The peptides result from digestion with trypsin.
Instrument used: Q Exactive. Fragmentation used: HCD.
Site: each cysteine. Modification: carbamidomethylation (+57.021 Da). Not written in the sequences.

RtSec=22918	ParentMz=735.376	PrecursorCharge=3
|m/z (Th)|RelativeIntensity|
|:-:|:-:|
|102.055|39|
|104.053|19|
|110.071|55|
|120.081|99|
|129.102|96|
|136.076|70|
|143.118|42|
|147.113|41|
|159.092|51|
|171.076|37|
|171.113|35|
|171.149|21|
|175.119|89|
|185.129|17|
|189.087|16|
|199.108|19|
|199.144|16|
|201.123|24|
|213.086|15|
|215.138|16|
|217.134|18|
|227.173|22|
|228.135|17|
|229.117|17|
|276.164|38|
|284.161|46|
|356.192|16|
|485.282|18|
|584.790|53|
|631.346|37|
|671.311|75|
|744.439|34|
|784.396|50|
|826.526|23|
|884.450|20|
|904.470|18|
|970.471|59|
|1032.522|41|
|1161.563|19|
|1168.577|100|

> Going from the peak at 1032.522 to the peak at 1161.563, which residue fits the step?
The observed gap, 129.041, agrees with the residue mass of glutamate (E), 129.043.

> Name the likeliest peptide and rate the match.
1) INQWTSTIVEQCLNQLTR [0.99]

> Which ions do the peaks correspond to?
y1 175.119
imm W 159.092
y8 1032.522
imm E 102.055
y2 276.164
y5 631.346
y6 744.439
y9 1161.563
y7 904.470
b2 228.135
b3 356.192

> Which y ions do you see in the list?
y1, y2, y5, y6, y7, y8 and y9.

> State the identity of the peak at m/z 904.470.
The ion y7 accounts for m/z 904.470: the last 7 residues (CLNQLTR), charge 1+.